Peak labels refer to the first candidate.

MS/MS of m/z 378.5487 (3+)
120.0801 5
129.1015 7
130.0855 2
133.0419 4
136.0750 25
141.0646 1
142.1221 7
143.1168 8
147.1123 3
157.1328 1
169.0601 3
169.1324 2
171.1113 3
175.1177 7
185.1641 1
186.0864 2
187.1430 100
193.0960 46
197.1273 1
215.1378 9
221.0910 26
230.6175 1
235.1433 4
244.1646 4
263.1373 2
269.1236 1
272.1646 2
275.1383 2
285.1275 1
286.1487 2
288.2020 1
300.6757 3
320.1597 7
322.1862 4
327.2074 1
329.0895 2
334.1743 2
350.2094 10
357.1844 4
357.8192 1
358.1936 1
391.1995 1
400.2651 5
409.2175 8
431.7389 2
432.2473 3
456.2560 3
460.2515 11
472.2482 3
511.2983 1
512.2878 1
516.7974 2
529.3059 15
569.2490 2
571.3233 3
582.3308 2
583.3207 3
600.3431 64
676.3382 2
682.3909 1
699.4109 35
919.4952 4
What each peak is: 147.1123 [y1 +K]; 244.1646 [y2 +P]; 400.2651 [y3 +R]; 529.3059 [y4 +E]; 600.3431 [y5 +A]; 300.6757 [y5++]; 699.4109 [y6 +V]; 350.2094 [y6++]; 431.7389 [y7++ +Y]; 919.4952 [y8 +G]; 460.2515 [y8++]; 516.7974 [y9++ +I]; 215.1378 [b2 +TI]; 129.1015 [y1-H2O]; 130.0855 [y1-NH3]; 511.2983 [y4-H2O]; 582.3308 [y5-H2O]; 583.3207 [y5-NH3]; 682.3909 [y6-NH3]; 197.1273 [b2-H2O]; 187.1430 [a2]; 143.1168 [internal-IG-CO]; 171.1113 [internal-IG]; 193.0960 [internal-GY-CO]; 221.0910 [internal-GY]; 235.1433 [internal-YV-CO]; 263.1373 [internal-YV]; 286.1487 [internal-ER]; 320.1597 [internal-GYV]; 334.1743 [internal-IGY]; 357.1844 [internal-AER]; 456.2560 [internal-VAER]; 136.0750 [Imm-Y]
Putative peptide: TIGYVAERPK - secure
PTMs: none
Elemental formula: C51H84N14O15
Error: +0.2 ppm
Backbone bonds with an ion: 9 of 9
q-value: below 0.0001
Species: Caenorhabditis elegans
Observed mass: 1132.624 Da
Order taken from the database: none

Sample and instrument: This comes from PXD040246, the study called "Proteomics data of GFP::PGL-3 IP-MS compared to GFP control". Sample source (organism): Caenorhabditis elegans. Sample conditions: material: embryos; treatment: heat stress (26 °C); extract: GFP-Trap immunoprecipitation. The digest was prepared with trypsin. MS/MS on Orbitrap Exploris 480, fragmentation by HCD.